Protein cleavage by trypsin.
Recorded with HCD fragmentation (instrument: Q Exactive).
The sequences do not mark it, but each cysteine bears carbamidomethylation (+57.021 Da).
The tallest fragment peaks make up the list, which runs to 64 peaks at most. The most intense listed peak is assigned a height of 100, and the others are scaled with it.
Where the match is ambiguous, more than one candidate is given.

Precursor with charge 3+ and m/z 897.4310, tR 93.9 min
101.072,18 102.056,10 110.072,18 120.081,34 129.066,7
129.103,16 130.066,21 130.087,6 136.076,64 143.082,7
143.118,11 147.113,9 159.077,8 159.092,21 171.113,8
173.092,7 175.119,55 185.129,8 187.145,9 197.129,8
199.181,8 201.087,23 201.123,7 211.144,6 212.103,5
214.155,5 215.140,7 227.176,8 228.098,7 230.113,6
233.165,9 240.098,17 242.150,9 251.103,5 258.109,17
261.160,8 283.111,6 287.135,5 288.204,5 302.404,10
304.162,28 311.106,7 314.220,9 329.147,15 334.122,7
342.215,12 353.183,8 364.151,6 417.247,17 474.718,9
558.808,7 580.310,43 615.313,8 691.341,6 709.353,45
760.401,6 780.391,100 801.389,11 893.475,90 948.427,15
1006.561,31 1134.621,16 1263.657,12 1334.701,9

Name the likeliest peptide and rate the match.
K[GG]VGSEWM[Oxidation]YSSAAEQLLAEYLER (confident, 99%)

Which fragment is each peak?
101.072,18[Imm-Q] 102.056,10[Imm-E] 110.072,18[unassigned] 120.081,34[unassigned] 129.066,7[unassigned]
129.103,16[unassigned] 130.066,21[unassigned] 130.087,6[unassigned] 136.076,64[Imm-Y] 143.082,7[internal AA]
143.118,11[unassigned] 147.113,9[unassigned] 159.077,8[internal SA] 159.092,21[Imm-W] 171.113,8[unassigned]
173.092,7[internal AE-28] 175.119,55[y1] 185.129,8[internal LA] 187.145,9[unassigned] 197.129,8[unassigned]
199.181,8[internal LL-28] 201.087,23[internal AE] 201.123,7[unassigned] 211.144,6[unassigned] 212.103,5[internal SAA-18]
214.155,5[internal QL-28] 215.140,7[unassigned] 227.176,8[internal LL] 228.098,7[unassigned] 230.113,6[internal SAA]
233.165,9[unassigned] 240.098,17[internal EQ-18] 242.150,9[internal QL] 251.103,5[internal YS] 258.109,17[internal EQ]
261.160,8[unassigned] 283.111,6[internal M[Oxidation]Y-28] 287.135,5[y2-17] 288.204,5[unassigned] 302.404,10[unassigned]
304.162,28[y2] 311.106,7[internal M[Oxidation]Y] 314.220,9[a2] 329.147,15[internal AEQ] 334.122,7[internal WM[Oxidation]]
342.215,12[b2] 353.183,8[unassigned] 364.151,6[internal AEY] 417.247,17[y3] 474.718,9[b7^2]
558.808,7[y9-18^2] 580.310,43[y4] 615.313,8[b5] 691.341,6[y5-18] 709.353,45[y5]
760.401,6[unassigned] 780.391,100[y6] 801.389,11[b6] 893.475,90[y7] 948.427,15[b7]
1006.561,31[y8] 1134.621,16[y9] 1263.657,12[y10] 1334.701,9[y11]

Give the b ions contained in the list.
b2, b5, b6 and b7.